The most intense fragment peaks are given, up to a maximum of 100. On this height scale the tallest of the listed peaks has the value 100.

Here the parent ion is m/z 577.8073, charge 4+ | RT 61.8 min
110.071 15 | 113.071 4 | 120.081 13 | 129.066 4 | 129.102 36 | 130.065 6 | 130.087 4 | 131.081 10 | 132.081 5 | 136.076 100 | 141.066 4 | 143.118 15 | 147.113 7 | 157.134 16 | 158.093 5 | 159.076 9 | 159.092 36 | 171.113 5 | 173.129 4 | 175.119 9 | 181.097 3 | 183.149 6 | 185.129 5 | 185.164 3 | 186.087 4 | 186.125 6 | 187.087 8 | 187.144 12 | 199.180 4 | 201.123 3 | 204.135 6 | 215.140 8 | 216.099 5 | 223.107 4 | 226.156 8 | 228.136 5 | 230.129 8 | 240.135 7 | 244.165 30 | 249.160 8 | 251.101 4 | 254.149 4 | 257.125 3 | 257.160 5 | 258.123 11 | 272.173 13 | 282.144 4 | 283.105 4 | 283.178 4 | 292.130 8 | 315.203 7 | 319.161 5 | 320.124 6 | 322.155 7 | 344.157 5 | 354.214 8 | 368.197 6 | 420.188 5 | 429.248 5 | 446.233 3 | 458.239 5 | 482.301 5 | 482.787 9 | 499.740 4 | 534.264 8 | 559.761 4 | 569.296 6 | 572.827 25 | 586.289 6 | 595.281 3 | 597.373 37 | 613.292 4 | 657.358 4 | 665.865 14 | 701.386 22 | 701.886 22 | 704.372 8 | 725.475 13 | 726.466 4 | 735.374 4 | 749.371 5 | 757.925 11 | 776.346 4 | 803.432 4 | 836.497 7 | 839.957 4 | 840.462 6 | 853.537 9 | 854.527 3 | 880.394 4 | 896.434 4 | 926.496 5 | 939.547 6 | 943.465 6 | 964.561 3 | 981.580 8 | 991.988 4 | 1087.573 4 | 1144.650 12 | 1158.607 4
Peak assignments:
147.113  y1 +K
244.165  y2 +P
315.203  y3 +A
597.373  y6 +PGK
725.475  y7 +K
853.537  y8 +Q
981.580  y9 +Q
1144.650  y10 +Y
572.827  y10²⁺
665.865  y11²⁺ +W
701.386  y12²⁺ +A
757.925  y13²⁺ +L
926.496  y16²⁺ +SSY
159.076  b2 +AS
344.157  b4 +QG
129.102  y1-H2O
130.087  y1-NH3
226.156  y2-H2O
836.497  y8-NH3
964.561  y9-NH3
482.787  y9-NH3²⁺
657.358  y11-NH3²⁺
141.066  b2-H2O
613.292  b7-H2O
896.434  b16-NH3²⁺
131.081  a2
143.118  internal GI-CO
157.134  internal LA-CO
158.093  internal QG-CO
171.113  internal GI
173.129  internal IS-CO
185.129  internal LA
186.087  internal QG
186.125  internal GK
201.123  internal IS
216.099  internal SQ
223.107  internal SY-CO
230.129  internal AW-CO
251.101  internal SY
257.125  internal QQ
257.160  internal QK
258.123  internal AW
283.178  internal KPG
292.130  internal YQ
354.214  internal QKP
420.188  internal YQQ
136.076  Y immonium
159.092  W immonium
701.886  y12²⁺ 13C
Best candidate: ASQGISSYLAWYQQKPGKAPK (almost certain, 99%)
Mods: none; Precursor mass error: -0.5 ppm; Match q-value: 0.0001; Order taken from the database: A1-S2, Q3-G4, S6-Y8, P16-K18

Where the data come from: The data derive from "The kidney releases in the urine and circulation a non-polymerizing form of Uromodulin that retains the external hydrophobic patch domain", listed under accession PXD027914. The sample is from Homo sapiens. Experimental condition: material: urine; method: Orbitrap Exploris 480, FAIMS 3 compensation voltages, 180 min gradient. The protease here was trypsin. The fragmentation method was HCD.